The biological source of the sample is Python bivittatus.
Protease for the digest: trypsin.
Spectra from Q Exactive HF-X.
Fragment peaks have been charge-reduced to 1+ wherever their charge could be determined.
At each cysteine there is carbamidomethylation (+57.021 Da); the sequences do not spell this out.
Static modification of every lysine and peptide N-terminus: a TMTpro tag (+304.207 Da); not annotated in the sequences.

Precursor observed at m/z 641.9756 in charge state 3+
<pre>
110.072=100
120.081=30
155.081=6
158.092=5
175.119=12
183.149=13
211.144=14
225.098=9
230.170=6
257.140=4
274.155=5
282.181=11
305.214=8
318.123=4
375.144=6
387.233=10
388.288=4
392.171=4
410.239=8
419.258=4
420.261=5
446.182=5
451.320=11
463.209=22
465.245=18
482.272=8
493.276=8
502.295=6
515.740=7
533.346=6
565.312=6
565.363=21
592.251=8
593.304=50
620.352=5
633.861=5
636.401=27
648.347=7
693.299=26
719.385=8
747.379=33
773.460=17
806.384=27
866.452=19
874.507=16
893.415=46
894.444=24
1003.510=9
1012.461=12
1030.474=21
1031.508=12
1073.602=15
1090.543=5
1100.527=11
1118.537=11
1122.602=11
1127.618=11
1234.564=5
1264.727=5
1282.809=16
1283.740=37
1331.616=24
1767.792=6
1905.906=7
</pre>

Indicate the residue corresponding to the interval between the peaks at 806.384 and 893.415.
They sit 87.031 apart, and that matches serine (S) (residue mass 87.032).

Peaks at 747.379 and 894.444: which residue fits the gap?
Peak-to-peak difference 147.065; matches phenylalanine (F), residue mass 147.068.

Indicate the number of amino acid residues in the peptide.
Residue count: 14.

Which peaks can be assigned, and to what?
- 175.119: y1 +R
- 392.171: y3 +GC
- 463.209: y4 +A
- 592.251: y5 +E
- 693.299: y6 +T
- 806.384: y7 +L
- 893.415: y8 +S
- 1030.474: y9 +H
- 515.740: y9(2+)
- 1234.564: y11 +GF
- 1331.616: y12 +P
- 465.245: b1 +C
- 593.304: b2 +Q
- 747.379: b4 +PG
- 894.444: b5 +F
- 1031.508: b6 +H
- 1118.537: b7 +S
- 158.092: y1-NH3
- 318.123: y2-NH3
- 375.144: y3-NH3
- 446.182: y4-NH3
- 1012.461: y9-H2O
- 1100.527: b7-H2O
- 565.312: a2
- 719.385: a4
- 866.452: a5
- 1003.510: a6
- 1090.543: a7
- 155.081: int PG
- 225.098: int HS
- 110.072: immonium H
- 120.081: immonium F
- 305.214: cleaved tag

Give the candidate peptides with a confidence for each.
CQPGFHSLTEAGCR (0.99)

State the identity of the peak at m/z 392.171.
m/z 392.171 = y3; the last 3 residues (GCR), charge 1+.

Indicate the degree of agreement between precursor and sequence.
With a calculated m/z of 641.9757, the error comes to -0.1 ppm.